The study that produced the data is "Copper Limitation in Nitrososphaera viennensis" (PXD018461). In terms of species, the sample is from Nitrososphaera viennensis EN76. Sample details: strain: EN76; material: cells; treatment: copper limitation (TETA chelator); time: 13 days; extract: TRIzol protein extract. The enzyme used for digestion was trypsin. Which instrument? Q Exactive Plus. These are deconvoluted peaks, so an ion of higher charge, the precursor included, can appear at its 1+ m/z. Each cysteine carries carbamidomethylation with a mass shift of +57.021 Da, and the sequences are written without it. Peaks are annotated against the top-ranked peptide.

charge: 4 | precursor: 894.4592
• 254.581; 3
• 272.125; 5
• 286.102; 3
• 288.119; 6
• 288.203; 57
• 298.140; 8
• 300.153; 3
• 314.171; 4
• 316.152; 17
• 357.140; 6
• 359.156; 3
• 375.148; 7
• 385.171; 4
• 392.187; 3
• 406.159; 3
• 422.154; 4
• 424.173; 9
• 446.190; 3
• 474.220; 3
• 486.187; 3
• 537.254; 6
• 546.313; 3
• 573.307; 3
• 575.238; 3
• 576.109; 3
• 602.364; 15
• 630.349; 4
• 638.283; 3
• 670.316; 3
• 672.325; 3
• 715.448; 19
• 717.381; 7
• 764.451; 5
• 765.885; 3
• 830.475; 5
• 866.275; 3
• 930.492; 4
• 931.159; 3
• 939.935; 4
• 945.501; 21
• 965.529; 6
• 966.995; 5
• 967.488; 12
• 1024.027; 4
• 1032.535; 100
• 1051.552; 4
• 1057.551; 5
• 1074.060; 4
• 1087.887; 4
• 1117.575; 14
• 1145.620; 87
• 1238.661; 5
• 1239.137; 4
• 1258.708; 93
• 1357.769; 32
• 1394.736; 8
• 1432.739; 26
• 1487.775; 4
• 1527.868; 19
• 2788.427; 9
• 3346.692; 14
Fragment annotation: y2 288.203, y5 602.364, y6 715.448, y7 830.475, y8 945.501, y9 1032.535, y10 1145.620, y10(2+) 573.307, y11 1258.708, y12 1357.769, y14 1527.868, y14(2+) 764.451, y18(2+) 965.529, y20(2+) 1051.552, y26 2788.427, y26(2+) 1394.736, y32 3346.692, b3 316.152, b5 474.220, b15(2+) 765.885, b3-H2O 298.140, b4-H2O 385.171, AEA internal 272.125, SAE internal 288.119, EAL internal 314.171, SAEA internal 359.156
Rank 1: VESSAEALAEINKMGDTSDVGLVLLSDDIGKEIR
Confidence: 99%
Precursor error: -0.2 ppm
Intensity explained: 75%
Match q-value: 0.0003
Taxon: Nitrososphaera viennensis
Order not shown by the fragments: V1-E2, S4-A5, E6-L8, A9-M14, T17-V20, G21-L22, G30-E32, I33-R34